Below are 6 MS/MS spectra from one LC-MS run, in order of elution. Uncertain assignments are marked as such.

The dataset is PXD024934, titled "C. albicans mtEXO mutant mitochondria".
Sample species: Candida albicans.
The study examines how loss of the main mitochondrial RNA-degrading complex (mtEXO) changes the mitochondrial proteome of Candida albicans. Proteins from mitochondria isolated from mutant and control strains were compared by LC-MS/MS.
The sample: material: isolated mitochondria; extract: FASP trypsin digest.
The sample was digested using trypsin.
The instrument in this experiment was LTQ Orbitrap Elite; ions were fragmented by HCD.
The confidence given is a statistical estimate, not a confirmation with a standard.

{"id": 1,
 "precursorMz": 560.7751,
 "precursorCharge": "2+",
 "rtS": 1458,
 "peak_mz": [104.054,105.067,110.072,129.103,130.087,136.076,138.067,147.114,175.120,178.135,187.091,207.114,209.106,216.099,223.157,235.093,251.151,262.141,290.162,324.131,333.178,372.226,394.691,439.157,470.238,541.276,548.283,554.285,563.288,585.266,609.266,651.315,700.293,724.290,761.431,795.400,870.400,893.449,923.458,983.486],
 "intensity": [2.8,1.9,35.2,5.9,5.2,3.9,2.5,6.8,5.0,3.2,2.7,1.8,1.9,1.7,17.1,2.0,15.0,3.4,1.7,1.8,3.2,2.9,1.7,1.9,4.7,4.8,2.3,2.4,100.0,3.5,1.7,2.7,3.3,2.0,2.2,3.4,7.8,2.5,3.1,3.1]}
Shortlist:
  HLGLN[Deamidated]DHADK (99%)
Modifications: deamidation on N5
Calculated monoisotopic mass: 1119.5309 Da
Matched intensity: 45%
Order taken from the database: G3-L4
Annotation: 110.072 (immonium H); 129.103 (y1-H2O); 130.087 (y1-NH3); 147.114 (y1); 209.106 (int. HA); 223.157 (a2); 251.151 (b2); 262.141 (y2); 290.162 (b3-H2O); 324.131 (int. DHA); 333.178 (y3); 394.691 (b7++); 439.157 (int. N[Deamidated]DHA); 470.238 (y4); 585.266 (y5); 651.315 (b6); 700.293 (y6); 870.400 (y8); 983.486 (y9)

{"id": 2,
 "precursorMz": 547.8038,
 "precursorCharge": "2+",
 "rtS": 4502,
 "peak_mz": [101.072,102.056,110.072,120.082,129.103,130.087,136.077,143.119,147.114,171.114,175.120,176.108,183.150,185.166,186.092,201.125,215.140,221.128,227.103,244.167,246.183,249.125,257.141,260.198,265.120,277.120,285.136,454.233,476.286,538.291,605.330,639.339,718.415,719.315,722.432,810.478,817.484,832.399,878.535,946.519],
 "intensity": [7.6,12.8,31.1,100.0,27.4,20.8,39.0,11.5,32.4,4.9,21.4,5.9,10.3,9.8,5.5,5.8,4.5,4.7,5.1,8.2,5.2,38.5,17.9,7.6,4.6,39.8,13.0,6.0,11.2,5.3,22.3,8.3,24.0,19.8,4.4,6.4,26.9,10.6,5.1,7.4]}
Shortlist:
  FEVIESTLR isolated at M+1 (99%)
Modifications: none
Calculated monoisotopic mass: 1092.5815 Da
Matched intensity: 48%
Order taken from the database: S6-L8
Annotation: 102.056 (immonium E); 120.082 (immonium F); 175.120 (y1); 215.140 (int. TL); 249.125 (a2); 277.120 (b2); 476.286 (y4); 538.291 (parent-H2O++); 605.330 (y5); 718.415 (y6); 817.484 (y7); 946.519 (y8)

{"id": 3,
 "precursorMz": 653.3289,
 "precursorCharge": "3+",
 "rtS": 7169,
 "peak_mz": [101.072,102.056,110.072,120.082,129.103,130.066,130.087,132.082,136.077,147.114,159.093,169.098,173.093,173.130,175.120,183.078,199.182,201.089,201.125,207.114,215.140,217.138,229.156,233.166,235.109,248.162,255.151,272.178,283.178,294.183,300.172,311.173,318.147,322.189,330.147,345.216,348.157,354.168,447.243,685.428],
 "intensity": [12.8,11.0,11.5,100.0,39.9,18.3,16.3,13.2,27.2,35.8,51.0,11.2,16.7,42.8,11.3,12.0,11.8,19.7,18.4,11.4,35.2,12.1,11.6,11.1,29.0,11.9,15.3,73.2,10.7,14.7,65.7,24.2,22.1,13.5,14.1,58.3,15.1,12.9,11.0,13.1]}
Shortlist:
  SDKEYIDLSDWLNTQK isolated at M+3 (45%)
Annotation: 101.072 (immonium Q); 102.056 (immonium E); 129.103 (y1-H2O); 130.087 (y1-NH3); 136.077 (immonium Y); 147.114 (y1); 159.093 (immonium W)

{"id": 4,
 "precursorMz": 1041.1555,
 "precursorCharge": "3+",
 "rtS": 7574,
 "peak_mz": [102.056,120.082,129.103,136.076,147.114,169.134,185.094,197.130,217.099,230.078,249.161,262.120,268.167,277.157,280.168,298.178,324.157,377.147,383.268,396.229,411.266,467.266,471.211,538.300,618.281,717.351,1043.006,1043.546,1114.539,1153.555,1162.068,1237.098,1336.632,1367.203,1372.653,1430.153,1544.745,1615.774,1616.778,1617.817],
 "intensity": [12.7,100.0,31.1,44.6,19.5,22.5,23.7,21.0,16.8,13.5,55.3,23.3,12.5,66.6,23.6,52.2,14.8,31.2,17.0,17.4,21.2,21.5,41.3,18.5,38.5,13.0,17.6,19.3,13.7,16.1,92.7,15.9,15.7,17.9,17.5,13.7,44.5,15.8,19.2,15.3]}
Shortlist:
  FNDASLDEFNETLGLDKETNTEFNEVK isolated at M+2 (55%)
Annotation: 102.056 (immonium E); 120.082 (immonium F); 129.103 (y1-H2O); 147.114 (y1); 262.120 (b2); 377.147 (b3); 1114.539 (y19++); 1336.632 (y23++)

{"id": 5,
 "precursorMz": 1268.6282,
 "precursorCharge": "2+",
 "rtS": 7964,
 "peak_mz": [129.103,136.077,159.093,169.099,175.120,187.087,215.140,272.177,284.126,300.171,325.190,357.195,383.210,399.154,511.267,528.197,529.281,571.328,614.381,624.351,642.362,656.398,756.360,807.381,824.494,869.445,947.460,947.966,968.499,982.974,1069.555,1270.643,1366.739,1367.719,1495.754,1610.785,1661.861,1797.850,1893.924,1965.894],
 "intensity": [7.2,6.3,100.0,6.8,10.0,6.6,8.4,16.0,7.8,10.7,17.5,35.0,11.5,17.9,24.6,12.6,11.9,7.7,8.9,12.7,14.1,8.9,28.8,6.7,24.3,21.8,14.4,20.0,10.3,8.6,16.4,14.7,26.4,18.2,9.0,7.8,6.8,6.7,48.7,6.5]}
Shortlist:
  GLWITAPGEDEPSITVIGSSNYTK isolated at M+1 (90%)
Modifications: none
Calculated monoisotopic mass: 2534.2540 Da
Matched intensity: 72%
Order taken from the database: G1-W3, I4-T5, P7-E9, P12-I14, G18-K24
Annotation: 129.103 (y1-H2O); 136.077 (immonium Y); 159.093 (immonium W); 169.099 (int. AP); 215.140 (int. IT); 272.177 (int. LW-CO); 284.126 (int. PGE); 300.171 (int. LW); 357.195 (b3); 399.154 (int. PGED); 528.197 (int. PGEDE); 571.328 (b5); 624.351 (b6-H2O); 642.362 (b6); 756.360 (y7); 869.445 (y8); 947.460 (y18++); 947.966 (y18++ isotope); 968.499 (y9); 982.974 (y19++); 1069.555 (y10); 1366.739 (y13); 1495.754 (y14); 1610.785 (y15); 1893.924 (y18)

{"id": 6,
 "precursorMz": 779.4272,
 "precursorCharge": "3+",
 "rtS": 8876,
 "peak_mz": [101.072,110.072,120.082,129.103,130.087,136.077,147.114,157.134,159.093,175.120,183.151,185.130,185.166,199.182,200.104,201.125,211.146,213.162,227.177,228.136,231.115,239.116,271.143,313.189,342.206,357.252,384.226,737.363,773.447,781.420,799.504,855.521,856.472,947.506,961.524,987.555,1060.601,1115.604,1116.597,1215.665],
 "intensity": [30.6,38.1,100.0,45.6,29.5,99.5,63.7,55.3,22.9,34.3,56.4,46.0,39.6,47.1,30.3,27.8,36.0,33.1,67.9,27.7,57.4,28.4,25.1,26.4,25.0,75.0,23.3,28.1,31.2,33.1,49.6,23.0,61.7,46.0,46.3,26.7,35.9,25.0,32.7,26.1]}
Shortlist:
  ASQVVHAELSGEDLVSELLPIK isolated at M+2 (30%)
Annotation: 101.072 (immonium Q); 110.072 (immonium H); 129.103 (y1-H2O); 130.087 (y1-NH3); 147.114 (y1); 357.252 (y3); 799.504 (y7)